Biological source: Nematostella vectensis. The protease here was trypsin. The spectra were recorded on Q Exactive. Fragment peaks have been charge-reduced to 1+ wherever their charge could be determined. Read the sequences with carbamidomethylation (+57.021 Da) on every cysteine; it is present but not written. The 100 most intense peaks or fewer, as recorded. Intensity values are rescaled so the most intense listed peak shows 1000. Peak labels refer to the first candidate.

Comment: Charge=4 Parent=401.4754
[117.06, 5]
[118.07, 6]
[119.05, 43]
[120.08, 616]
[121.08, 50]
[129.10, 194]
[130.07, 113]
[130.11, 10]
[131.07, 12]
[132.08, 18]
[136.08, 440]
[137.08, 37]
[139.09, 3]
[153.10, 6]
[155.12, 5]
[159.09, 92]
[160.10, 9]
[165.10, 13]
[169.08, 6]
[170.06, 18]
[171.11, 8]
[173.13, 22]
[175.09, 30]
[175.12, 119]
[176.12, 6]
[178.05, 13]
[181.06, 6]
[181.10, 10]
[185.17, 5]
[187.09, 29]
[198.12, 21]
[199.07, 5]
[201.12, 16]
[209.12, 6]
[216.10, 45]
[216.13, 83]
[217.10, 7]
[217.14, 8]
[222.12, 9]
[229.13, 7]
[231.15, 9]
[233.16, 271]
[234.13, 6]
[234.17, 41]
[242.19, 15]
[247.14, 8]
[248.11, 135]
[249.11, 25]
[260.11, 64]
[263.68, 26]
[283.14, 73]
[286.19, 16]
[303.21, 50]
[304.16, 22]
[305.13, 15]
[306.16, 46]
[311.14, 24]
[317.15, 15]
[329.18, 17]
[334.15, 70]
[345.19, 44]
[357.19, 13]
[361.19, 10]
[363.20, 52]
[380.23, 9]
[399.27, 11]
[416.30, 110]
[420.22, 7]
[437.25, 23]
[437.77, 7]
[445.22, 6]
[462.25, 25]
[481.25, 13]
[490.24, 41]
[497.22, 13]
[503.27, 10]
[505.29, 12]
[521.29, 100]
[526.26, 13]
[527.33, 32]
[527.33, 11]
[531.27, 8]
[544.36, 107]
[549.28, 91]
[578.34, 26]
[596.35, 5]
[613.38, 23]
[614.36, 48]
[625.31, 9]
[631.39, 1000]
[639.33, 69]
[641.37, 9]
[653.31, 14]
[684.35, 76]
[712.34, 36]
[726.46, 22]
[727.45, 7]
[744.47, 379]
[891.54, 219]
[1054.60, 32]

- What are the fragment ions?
  y1 at 175.12; y2 at 303.21; y3 at 416.30; y4 at 544.36; y5 at 631.39; y6 at 744.47; y7 at 891.54; y8 at 1054.60; b2 at 216.13; b3 at 363.20; b4 at 549.28; b5 at 712.34; y2-NH3 at 286.19; y3-NH3 at 399.27; y4-NH3 at 527.33; y5-H2O at 613.38; y5-NH3 at 614.36; y6-H2O at 726.46; y6-NH3 at 727.45; b2-H2O at 198.12; b3-H2O at 345.19; b4-H2O at 531.27; a4 at 521.29; a5 at 684.35; internal IS-CO at 173.13; internal IS at 201.12; internal SQ at 216.10; internal LK at 242.19; internal YF-CO at 283.14; internal FW-CO at 306.16; internal YF at 311.14; internal ISQ at 329.18; internal FW at 334.15; internal KFW at 462.25; internal FWY at 497.22; internal KFWY at 625.31; imm F at 120.08; imm Y at 136.08; imm W at 159.09; imm F M+1 at 121.08; imm Y M+1 at 137.08; imm W M+1 at 160.10; y1 M+1 at 176.12; internal SQ M+1 at 217.10; b2 M+1 at 217.14

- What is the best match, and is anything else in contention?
  1) SKFWYFISQLKR (secure, 98%)

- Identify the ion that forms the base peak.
  For m/z 631.39, the assignment is y5: the last 5 residues (SQLKR), charge 1+.

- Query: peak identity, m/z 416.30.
  What appears at m/z 416.30 is y3, namely the last 3 residues (LKR), charge 1+.